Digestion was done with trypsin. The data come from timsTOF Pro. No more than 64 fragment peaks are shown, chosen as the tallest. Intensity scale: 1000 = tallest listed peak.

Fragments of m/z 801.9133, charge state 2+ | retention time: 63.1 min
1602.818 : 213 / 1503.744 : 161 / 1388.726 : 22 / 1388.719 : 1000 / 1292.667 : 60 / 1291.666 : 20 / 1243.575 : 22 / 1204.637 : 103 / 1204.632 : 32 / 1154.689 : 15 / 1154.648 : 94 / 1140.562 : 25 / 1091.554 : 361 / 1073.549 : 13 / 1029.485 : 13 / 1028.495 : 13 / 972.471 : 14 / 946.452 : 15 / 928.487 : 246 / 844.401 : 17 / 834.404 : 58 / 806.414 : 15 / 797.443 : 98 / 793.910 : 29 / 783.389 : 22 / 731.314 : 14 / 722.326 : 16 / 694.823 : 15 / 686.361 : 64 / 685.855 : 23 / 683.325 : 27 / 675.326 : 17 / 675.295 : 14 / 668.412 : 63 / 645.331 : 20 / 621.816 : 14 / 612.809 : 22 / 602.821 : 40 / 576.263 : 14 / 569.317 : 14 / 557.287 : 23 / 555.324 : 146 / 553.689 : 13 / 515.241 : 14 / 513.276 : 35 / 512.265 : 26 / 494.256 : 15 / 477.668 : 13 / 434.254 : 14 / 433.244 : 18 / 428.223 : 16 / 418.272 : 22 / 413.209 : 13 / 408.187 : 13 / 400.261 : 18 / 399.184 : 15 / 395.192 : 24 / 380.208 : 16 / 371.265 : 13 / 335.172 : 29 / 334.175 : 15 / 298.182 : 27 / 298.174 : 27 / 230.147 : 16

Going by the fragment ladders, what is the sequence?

Since the precursor at m/z 801.9133 has charge 2+, its neutral mass is 1601.812 Da.

Start at 19.018 (water plus a proton) and follow the y series from the C-terminus:
y? 418.272: +399.254 = a gap, not read here
y? 555.324: +137.052 = H
y? 668.412: +113.088 = L/I
y? 797.443: +129.031 = E
y? 928.487: +131.044 = M
y? 1091.554: +163.067 = Y
y? 1204.637: +113.083 = L/I
y? 1291.666: +87.029 = S
y? 1388.726: +97.060 = P
y? 1503.744: +115.018 = D
From the last y ion to the intact peptide (MH+): 99.08 = V

Beginning at a proton (1.007), read the b ions from the N-terminus:
b? 399.184: +398.177 = a gap, not read here
b? 512.265: +113.081 = L/I
b? 675.326: +163.061 = Y

Combined: VDPSLYMELH[399.254 Da]. These steps give only the mass of each gap. I and L are not distinguished.

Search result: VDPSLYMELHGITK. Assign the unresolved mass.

399.254 = GITK (calculated 399.248)
The whole peptide comes to 1601.812 Da, against 1601.812 measured.

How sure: 0.99
Annotation: 418.272 y4; 555.324 y5 +H; 668.412 y6 +L; 797.443 y7 +E; 928.487 y8 +M; 1091.554 y9 +Y; 1204.637 y10 +L; 602.821 y10++; 1291.666 y11 +S; 1388.726 y12 +P; 1503.744 y13 +D; 399.184 b4; 512.265 b5 +L; 675.326 b6 +Y; 230.147 y2-H2O; 400.261 y4-H2O; 1073.549 y9-H2O; 685.855 y12-H2O++; 686.361 y12-NH3++; 494.256 b5-H2O; 1602.818 parent; 298.174 int. PSL